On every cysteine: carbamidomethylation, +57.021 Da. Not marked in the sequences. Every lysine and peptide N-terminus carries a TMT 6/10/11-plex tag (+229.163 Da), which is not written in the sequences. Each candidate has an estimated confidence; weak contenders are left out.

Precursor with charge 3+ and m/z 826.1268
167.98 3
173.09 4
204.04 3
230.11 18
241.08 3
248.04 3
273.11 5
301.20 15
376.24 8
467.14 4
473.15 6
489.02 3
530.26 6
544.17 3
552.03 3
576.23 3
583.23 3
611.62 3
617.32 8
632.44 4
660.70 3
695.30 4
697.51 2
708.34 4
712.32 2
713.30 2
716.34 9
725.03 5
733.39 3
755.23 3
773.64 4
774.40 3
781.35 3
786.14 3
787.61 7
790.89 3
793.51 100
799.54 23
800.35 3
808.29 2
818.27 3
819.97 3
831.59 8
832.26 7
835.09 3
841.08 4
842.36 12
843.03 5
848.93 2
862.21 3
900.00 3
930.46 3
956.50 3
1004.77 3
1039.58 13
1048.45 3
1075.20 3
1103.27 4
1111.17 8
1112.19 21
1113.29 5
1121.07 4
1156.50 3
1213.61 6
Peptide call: APS(ph)LDIKGPEVDVSGPK (confidence 0.99)
Modified residues: phosphorylation on S3
Share of listed intensity explained: 50%
Bond coverage: 10 of 16
Measured neutral mass: 2475.359 Da
Ion assignments:
167.98 3 unknown
173.09 4 unknown
204.04 3 unknown
230.11 18 unknown
241.08 3 unknown
248.04 3 unknown
273.11 5 a1
301.20 15 b1
376.24 8 y1
467.14 4 b3-98
473.15 6 unknown
489.02 3 unknown
530.26 6 unknown
544.17 3 unknown
552.03 3 unknown
576.23 3 unknown
583.23 3 b7-98^2+
611.62 3 unknown
617.32 8 y4
632.44 4 unknown
660.70 3 unknown
695.30 4 b5-98
697.51 2 unknown
708.34 4 unknown
712.32 2 unknown
713.30 2 unknown
716.34 9 y5
725.03 5 b10-98^2+
733.39 3 unknown
755.23 3 unknown
773.64 4 unknown
774.40 3 unknown
781.35 3 unknown
786.14 3 y11^2+
787.61 7 unknown
790.89 3 unknown
793.51 100 precursor-98^3+
799.54 23 unknown
800.35 3 unknown
808.29 2 unknown
818.27 3 unknown
819.97 3 unknown
831.59 8 y6 or b12-98^2+
832.26 7 unknown
835.09 3 unknown
841.08 4 unknown
842.36 12 y12^2+
843.03 5 unknown
848.93 2 unknown
862.21 3 unknown
900.00 3 y13^2+
930.46 3 unknown
956.50 3 y14^2+
1004.77 3 unknown
1039.58 13 y16-98^2+
1048.45 3 unknown
1075.20 3 unknown
1103.27 4 unknown
1111.17 8 unknown
1112.19 21 unknown
1113.29 5 unknown
1121.07 4 unknown
1156.50 3 y9
1213.61 6 y10

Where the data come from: The biological source of the sample is Homo sapiens. Conditions of this sample: material: liver biopsy; clinical group: chronic hepatitis C virus infection; treatment: before and after direct-acting antiviral therapy mixed in TMT plex. The measurements were made on Orbitrap Fusion. Low-resolution MS/MS; allow 0.5 m/z on fragment masses.